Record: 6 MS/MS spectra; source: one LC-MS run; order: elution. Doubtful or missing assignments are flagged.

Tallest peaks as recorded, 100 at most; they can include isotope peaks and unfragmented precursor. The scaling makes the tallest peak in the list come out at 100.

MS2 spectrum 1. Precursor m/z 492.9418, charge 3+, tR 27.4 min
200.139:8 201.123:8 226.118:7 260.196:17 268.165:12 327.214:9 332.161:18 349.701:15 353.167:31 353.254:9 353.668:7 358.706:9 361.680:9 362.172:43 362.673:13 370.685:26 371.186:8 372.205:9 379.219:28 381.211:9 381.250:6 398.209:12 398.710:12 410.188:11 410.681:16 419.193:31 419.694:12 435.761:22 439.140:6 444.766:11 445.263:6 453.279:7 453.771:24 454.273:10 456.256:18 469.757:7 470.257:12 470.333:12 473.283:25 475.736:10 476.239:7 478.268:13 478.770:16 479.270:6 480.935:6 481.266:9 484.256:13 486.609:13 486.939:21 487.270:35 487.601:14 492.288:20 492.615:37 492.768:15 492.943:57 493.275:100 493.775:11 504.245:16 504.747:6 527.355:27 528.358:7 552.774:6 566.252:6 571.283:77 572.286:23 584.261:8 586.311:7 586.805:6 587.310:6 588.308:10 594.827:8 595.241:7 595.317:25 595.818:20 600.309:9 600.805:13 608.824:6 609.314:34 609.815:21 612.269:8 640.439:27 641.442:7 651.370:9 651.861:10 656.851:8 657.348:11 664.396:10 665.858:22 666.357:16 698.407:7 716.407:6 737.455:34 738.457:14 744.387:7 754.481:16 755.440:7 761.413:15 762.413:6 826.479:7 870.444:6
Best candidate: unidentified

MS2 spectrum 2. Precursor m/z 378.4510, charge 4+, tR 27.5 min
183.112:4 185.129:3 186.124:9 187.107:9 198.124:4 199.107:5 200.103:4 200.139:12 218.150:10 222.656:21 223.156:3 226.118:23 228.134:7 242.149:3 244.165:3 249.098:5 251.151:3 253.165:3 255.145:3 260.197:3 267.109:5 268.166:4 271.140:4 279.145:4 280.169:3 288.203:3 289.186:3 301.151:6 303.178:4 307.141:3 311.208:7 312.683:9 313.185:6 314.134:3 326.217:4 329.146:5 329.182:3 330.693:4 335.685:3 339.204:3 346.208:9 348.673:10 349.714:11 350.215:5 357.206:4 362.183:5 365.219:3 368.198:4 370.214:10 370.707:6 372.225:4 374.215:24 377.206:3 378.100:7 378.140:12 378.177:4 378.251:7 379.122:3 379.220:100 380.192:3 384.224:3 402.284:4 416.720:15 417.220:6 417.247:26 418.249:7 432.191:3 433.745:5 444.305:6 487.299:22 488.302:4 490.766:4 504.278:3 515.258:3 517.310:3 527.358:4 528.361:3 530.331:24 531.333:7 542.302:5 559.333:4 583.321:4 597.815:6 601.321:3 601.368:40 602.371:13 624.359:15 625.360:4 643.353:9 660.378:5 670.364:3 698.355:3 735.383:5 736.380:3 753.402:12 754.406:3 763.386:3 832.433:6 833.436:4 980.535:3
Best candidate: MGKDVNLEHIAQR [0.99]
Mods: none
Chemical formula: C63H107N21O20S
Source protein: AAA+ ATPase domain-containing protein (CTHT_0001590, G0RZ38)
Residues whose order the peaks leave open: M1-K3, Q12-R13
Interpreted peaks: y3 (374.215) | y4 (487.299) | y5 (624.359) | y6 (753.402) | y5++ (312.683) | internal IAQ (313.185) | y10++ (597.815) | internal GKD (301.151) | internal LEH-H2O (362.183) | internal DVN (329.146) | y7++ (433.745) | y5 isotope (625.360) | y4 isotope (488.302) | y8++ (490.766) | y2 (303.178) | y6-H2O++ (368.198) | b4 (432.191) | y6 isotope (754.406) | y8 (980.535) | internal LEH (380.192)

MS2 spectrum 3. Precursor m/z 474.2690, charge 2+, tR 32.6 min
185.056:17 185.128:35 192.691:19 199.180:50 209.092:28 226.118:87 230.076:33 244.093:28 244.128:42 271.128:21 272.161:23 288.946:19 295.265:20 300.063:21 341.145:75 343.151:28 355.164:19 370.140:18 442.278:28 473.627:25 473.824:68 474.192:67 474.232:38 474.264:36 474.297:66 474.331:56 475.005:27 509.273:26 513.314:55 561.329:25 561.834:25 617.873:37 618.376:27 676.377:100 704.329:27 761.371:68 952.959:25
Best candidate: TGIYAGPLR [0.85]
Mods: none
Chemical formula: C43H70N12O12
Source protein: ATP-dependent RNA helicase SUV3, mitochondrial (CTHT_0032870, G0S5G4)
Residues whose order the peaks leave open: T1-I3, G6-R9
Interpreted peaks: y6 (676.377) | internal AGP (226.118) | y5 (513.314) | y4 (442.278) | b3 (272.161)

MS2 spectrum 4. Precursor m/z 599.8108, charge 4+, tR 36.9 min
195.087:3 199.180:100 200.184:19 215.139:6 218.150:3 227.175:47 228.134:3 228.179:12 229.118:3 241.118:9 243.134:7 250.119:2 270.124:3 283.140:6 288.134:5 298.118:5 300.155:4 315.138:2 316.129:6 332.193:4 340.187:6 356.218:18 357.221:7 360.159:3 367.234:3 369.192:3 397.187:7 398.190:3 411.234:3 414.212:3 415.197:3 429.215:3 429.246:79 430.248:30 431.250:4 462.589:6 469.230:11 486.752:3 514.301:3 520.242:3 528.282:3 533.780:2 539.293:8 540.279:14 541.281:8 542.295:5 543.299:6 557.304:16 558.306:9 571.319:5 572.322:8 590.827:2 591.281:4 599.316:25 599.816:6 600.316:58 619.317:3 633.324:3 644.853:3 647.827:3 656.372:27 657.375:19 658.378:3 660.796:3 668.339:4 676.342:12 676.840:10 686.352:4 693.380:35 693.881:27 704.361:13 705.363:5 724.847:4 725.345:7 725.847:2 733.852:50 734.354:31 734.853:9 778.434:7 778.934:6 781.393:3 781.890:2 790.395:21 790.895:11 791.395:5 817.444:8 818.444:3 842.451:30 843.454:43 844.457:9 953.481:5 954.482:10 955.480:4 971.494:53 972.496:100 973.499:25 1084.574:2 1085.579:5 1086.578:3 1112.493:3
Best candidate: not identified

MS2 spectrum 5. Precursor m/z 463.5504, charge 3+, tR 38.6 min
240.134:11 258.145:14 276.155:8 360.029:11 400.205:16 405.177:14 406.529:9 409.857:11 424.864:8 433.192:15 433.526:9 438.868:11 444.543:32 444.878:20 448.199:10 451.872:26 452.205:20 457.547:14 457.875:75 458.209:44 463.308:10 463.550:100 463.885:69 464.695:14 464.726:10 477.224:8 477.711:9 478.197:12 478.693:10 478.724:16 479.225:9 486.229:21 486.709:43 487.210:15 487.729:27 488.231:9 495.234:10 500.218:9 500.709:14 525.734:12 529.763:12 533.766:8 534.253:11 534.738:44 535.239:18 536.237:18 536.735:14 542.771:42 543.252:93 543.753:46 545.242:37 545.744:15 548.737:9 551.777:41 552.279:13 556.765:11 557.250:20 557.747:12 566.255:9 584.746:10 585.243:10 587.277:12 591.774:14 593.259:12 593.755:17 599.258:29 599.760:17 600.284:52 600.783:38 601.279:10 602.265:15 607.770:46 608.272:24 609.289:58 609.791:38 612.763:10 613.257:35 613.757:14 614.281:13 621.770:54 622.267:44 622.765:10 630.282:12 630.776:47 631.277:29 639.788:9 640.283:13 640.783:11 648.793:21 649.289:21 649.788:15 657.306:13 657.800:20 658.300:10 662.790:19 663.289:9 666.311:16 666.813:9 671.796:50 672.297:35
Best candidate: not identified

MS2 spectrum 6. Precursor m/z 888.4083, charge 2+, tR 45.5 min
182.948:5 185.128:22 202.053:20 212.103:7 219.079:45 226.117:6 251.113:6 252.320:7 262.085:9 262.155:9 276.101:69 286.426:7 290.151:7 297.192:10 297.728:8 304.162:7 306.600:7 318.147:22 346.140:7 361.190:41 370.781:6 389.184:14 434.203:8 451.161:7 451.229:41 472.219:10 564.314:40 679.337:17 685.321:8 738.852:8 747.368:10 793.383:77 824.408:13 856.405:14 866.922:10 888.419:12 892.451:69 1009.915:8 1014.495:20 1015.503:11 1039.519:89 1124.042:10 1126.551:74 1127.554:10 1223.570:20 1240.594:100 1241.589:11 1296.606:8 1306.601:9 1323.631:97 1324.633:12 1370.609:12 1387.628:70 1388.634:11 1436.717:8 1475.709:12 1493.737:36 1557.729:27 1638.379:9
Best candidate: no peptide assigned

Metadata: The sample is from Thermochaetoides thermophila. Purified complex I reduced with TCEP, alkylated with IAA, digested on S-Trap, C18 desalted; nanoLC on 50 cm C18 column, 45 min gradient, Orbitrap Fusion Lumos data-dependent HCD. Sample details: material: purified mitochondrial complex I. Proteins were cut into peptides with trypsin. Instrument = Orbitrap Fusion Lumos; fragmentation = HCD.